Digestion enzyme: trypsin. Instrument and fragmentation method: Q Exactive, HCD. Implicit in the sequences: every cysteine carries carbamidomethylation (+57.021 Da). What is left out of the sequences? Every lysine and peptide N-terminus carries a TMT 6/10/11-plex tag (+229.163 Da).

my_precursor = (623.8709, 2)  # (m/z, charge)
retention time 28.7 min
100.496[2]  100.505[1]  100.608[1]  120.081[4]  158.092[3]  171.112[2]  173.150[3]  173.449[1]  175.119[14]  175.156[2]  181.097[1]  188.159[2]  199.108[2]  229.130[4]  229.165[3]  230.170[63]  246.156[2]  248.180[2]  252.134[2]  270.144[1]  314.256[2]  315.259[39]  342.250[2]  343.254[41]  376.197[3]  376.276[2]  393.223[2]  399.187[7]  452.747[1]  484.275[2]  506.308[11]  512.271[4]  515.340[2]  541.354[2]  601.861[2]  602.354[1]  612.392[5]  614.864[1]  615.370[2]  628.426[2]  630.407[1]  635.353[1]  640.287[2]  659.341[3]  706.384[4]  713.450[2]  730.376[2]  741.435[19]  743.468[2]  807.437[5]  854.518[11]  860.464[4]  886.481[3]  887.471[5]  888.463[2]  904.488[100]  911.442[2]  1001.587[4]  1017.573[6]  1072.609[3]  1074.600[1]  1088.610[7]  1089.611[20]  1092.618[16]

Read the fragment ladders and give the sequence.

Precursor m/z 623.8709, charge 2+, neutral mass 1245.727 Da.

The y-ion series, read from the C-terminus, with a start of 19.018 (water plus a proton):
y1 175.119: +156.101 = R
y2 246.156: +71.037 = A
y3 393.223: +147.067 = F
y4 506.308: +113.085 = L/I
y5 635.353: +129.045 = E
y6 706.384: +71.031 = A
y7 807.437: +101.053 = T
y8 904.488: +97.051 = P
Taking the last y ion from MH+ leaves 342.25 = L/I with the terminal +229.16

Take a proton (1.007) as the start and read the b series from the N-terminus:
b1 343.254: +342.247 = L/I with the terminal +229.16
b3 541.354: +198.100 = a gap (could be P + T, in either order)
b4 612.392: +71.038 = A
b5 741.435: +129.043 = E
b6 854.518: +113.083 = L/I
b7 1001.587: +147.069 = F
Step from the last b ion to MH+ less water: 227.14 = a gap (could be A + R, or L/I + N, or Q + V, in either order)

The peptide assignment is IPTAELFAR, for which the calculated mass is 1245.728 Da. These steps cannot tell L from I.

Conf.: 99%
Labelled peaks: y1 at 175.119; y2 at 246.156; y3 at 393.223; y4 at 506.308; y5 at 635.353; y6 at 706.384; y7 at 807.437; y8 at 904.488; y8 2+ at 452.747; b1 at 343.254; b3 at 541.354; b4 at 612.392; b5 at 741.435; b6 at 854.518; b7 at 1001.587; y1-NH3 at 158.092; y2-NH3 at 229.130; y3-NH3 at 376.197; y8-H2O at 886.481; a1 at 315.259; prec-H2O 2+ at 614.864; internal PT-CO at 171.112; internal PT-H2O at 181.097; internal PT at 199.108; internal PTA-H2O at 252.134; internal PTA at 270.144; internal PTAE at 399.187; internal PTAEL at 512.271; internal PTAELF at 659.341; F immonium at 120.081; whole tag at 230.170; prec-H2O 2+ isotope at 615.370